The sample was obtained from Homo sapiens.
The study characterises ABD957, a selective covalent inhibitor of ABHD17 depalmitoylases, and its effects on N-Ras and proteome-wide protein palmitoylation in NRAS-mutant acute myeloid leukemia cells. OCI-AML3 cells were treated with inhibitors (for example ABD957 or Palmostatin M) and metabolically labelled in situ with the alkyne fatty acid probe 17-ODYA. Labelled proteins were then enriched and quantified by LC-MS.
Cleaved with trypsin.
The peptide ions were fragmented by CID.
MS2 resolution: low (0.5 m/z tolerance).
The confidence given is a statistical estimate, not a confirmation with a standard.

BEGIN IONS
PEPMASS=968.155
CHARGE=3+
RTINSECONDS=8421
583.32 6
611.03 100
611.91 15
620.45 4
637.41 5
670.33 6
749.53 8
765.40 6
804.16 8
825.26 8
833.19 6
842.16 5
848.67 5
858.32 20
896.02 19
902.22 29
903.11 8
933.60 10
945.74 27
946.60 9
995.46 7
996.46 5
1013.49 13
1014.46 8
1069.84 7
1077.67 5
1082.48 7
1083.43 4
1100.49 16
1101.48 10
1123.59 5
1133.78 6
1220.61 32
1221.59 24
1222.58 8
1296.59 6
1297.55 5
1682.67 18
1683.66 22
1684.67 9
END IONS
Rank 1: (ac)-MNHIVQTFSPVNSGQPPNYEMLK(tmt) - 0.90
Theoretical neutral mass: 2901.4356 Da
Share of listed intensity explained: 74%
Backbone bonds with an ion: 9 of 22
Observed mass: 2901.443 Da
Residues whose order the peaks leave open: M1-V5, T7-F8, P10-V11, N12-Q15, P17-Y19, M21-K23
What each peak is:
611.03: y8(2+)
620.45: y3
637.41: b5
749.53: b13(2+) or y4
765.40: b6
804.16: y12(2+)
842.16: b15(2+)
902.22: y14(2+)
945.74: y15(2+)
995.46: b8-H2O
1013.49: b8
1014.46: b8 13C
1069.84: y17(2+)
1077.67: b19(2+)
1082.48: b9-H2O
1100.49: b9
1101.48: b9 13C
1123.59: y7
1133.78: y18(2+)
1220.61: y8
1221.59: y8 13C
1296.59: b11
1297.55: b11 13C
1682.67: b15
1683.66: b15 13C